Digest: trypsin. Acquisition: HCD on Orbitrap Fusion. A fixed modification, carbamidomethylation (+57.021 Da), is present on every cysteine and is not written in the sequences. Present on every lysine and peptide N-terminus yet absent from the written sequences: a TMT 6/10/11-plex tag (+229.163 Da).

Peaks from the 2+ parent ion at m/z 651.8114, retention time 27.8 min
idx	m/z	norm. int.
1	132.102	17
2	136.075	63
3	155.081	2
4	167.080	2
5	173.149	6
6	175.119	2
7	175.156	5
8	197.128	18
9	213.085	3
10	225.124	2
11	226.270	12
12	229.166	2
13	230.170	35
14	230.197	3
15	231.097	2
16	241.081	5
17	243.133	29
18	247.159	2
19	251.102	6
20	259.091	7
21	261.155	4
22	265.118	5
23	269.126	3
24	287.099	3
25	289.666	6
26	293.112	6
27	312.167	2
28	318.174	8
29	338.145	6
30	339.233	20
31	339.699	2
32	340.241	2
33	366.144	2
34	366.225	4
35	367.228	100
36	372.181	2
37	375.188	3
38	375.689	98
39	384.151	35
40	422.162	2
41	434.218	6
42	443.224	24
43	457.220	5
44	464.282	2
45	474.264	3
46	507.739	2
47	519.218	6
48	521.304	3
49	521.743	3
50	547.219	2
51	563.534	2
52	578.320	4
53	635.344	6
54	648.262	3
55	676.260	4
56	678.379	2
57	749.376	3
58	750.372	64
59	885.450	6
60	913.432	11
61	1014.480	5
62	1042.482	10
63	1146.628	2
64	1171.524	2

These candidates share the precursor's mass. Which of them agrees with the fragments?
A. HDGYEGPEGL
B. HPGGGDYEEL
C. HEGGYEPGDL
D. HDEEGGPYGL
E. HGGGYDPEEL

B.

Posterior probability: 0.99
Fragment assignments: {"132.102": "y_1 +L", "367.228": "b_1 +H", "464.282": "b_2 +P", "521.304": "b_3 +G", "578.320": "b_4 +G", "635.344": "b_5 +G", "318.174": "b_5++", "750.372": "b_6 +D", "375.689": "b_6++", "913.432": "b_7 +Y", "457.220": "b_7++", "1042.482": "b_8 +E", "521.743": "b_8++", "1171.524": "b_9 +E", "243.133": "y_2-H2O", "372.181": "y_3-H2O", "339.233": "a_1", "1014.480": "a_8", "155.081": "int PG", "231.097": "int EE-CO", "241.081": "int EE-H2O", "259.091": "int EE", "265.118": "int YE-CO", "269.126": "int PGGG", "287.099": "int GGGD", "293.112": "int YE", "384.151": "int PGGGD", "136.075": "immonium Y", "230.170": "whole tag"}